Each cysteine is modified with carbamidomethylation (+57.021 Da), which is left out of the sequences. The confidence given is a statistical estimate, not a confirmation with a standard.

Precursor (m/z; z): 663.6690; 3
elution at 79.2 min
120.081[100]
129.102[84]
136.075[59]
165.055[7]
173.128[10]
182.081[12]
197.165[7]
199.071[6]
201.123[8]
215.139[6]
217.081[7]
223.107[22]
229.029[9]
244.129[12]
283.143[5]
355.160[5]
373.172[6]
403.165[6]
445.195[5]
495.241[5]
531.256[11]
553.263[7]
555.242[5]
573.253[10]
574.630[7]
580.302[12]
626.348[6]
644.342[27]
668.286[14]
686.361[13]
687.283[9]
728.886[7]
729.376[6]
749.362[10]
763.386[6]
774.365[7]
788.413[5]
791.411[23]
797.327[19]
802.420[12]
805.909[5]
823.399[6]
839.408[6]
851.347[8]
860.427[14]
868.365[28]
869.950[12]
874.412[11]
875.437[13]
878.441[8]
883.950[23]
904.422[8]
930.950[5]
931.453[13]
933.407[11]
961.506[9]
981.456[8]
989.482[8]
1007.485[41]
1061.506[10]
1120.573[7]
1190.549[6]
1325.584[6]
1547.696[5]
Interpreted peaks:
y2+ 223.107
y7+ 933.407
y8+ 1061.506
y8++ 531.256
y9+ 1190.549
y12+ 1547.696
y14++ 874.412
y15++ 930.950
b12++ 728.886
b13++ 802.420
b14++ 883.950
b14-NH3++ 875.437
internal TVED 445.195
F immonium 120.081
Y immonium 136.075
Assignment: KLTVEDLEKERDFYFG
ID confidence: 99%
Calculated mass: 1987.9891 Da
Precursor mass error: -2.0 ppm
Share of listed intensity explained: 34%
Bonds covered: 9 of 15
Protein: Microtubule-associated protein RP/EB family member 1 (MAPRE1, Q15691)
Order taken from the database: T3-V4, E5-L7, E10-D12, F15-G16
Further peaks fit a co-eluting peptide: KCLELFSELAEDKENY, charge 3, m/z 663.31; its peaks: y1+ 182.081, y4+ 553.263, b5+ 644.342, y5+ 668.286, b6+ 791.411, y6+ 797.327, y7+ 868.365, b7+ 878.441, y8+ 981.456, b8+ 1007.485, b9+ 1120.573

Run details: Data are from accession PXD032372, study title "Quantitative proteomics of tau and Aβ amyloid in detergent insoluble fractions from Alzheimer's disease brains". Sample source (organism): Homo sapiens. The peptides come from proteins digested with Lys-N. The mass spectrometer used was Orbitrap Eclipse, with HCD as the fragmentation method.